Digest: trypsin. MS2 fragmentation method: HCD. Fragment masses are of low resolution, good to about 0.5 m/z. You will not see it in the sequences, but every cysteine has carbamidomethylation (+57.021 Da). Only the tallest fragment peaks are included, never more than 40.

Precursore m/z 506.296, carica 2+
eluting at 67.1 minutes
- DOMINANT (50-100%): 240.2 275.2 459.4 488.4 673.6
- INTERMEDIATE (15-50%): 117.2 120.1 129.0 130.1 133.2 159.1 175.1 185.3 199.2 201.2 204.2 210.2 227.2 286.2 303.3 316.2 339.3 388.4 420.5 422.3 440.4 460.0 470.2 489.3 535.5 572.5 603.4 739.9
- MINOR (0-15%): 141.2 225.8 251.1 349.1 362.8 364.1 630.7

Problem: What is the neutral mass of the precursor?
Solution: It comes to 1010.577 Da, via (m/z − 1.00728) × 2.

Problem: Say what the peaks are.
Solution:
- 204.2: y2
- 275.2: y3
- 388.4: y4
- 459.4: y5
- 572.5: y6
- 673.6: y7
- 240.2: b2
- 339.3: b3
- 440.4: b4
- 422.3: b4-H2O

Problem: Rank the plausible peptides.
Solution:
1. [Gln->pyro-Glu]-QQVTIAIAGK, 99%

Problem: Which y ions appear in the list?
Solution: y2, y3, y4, y5, y6 and y7.